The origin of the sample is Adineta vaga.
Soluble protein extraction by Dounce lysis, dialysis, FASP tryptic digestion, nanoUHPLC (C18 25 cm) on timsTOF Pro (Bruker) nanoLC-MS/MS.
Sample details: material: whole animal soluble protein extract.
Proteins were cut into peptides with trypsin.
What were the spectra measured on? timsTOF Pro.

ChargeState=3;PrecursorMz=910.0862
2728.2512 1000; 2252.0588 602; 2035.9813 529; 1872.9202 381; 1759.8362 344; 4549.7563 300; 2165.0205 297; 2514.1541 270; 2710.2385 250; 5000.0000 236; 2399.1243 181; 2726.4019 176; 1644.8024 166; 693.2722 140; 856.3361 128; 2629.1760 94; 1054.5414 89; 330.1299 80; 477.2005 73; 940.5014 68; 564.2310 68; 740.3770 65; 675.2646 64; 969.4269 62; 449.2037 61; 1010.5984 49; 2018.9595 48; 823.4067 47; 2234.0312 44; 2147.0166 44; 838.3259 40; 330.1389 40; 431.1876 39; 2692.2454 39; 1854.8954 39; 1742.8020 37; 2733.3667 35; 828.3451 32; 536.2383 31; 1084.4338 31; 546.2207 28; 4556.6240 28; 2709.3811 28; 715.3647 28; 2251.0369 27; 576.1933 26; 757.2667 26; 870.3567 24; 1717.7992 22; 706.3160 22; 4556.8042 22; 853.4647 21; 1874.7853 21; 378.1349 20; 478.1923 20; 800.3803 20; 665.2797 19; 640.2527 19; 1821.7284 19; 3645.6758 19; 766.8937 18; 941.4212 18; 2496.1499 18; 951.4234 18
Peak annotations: y6 (740.3770), y7 (853.4647), y8 (940.5014), y9 (1054.5414), y12 2+ (715.3647), y14 (1644.8024), y15 (1759.8362), y16 (1872.9202), y17 (2035.9813), y18 (2165.0205), y19 (2252.0588), y20 (2399.1243), y20 3+ (800.3803), y21 (2514.1541), y22 (2629.1760), b3 (330.1299), b4 (477.2005), b5 (564.2310), b6 (693.2722), b7 (856.3361), b8 (969.4269), y15-NH3 (1742.8020), y16-H2O (1854.8954), y17-NH3 (2018.9595), y18-H2O (2147.0166), y19-H2O (2234.0312), y21-H2O (2496.1499), b5-H2O (546.2207), b6-H2O (675.2646), b7-H2O (838.3259), a4 (449.2037), a5 (536.2383), a6 (665.2797), a7 (828.3451), a8 (941.4212), prec (2728.2512), NTDF internal (478.1923)
Proposed peptides: {"VDDFSEYLDNTDFLNSLQSHVNR": "99%"}
Molecular formula: C118H174N32O43 | Precursor error: -1.6 ppm | Bond coverage: 14 of 22 | Stretches of unproven order: N10-T11, D12-L14, Q18-R23